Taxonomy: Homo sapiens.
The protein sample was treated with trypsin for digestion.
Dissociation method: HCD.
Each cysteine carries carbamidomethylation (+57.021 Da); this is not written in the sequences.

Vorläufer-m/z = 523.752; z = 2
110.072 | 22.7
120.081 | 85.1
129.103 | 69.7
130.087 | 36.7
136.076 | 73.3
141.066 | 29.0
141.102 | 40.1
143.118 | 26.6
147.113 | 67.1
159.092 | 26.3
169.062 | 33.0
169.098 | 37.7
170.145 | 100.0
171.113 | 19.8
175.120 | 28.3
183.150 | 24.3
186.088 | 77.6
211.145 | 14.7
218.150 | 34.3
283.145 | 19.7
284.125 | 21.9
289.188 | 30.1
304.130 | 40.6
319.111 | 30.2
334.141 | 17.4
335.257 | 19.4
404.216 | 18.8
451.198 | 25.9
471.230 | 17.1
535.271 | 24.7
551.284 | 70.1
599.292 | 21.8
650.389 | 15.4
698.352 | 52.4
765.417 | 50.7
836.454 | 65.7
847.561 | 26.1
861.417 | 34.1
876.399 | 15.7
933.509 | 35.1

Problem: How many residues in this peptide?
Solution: Residues: 9.

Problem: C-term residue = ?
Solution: Lysine, i.e. K.

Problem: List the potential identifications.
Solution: ANYFFDAAK [confident, 99%]

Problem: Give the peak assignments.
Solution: 147.11 -> y(1); 218.15 -> y(2); 289.19 -> y(3); 404.22 -> y(4); 551.28 -> y(5); 698.35 -> y(6); 861.42 -> y(7); 186.09 -> b(2); 129.10 -> y(1)-H2O; 130.09 -> y(1)-NH3; 169.06 -> b(2)-NH3; 334.14 -> int. FDA; 120.08 -> F immonium; 136.08 -> Y immonium

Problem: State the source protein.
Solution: WD repeat-containing protein 35 (WDR35, Q9P2L0), residues 940 to 948.

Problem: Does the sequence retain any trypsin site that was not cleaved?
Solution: Missed cleavages: none.

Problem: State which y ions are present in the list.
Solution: y1, y2, y3, y4, y5, y6 and y7.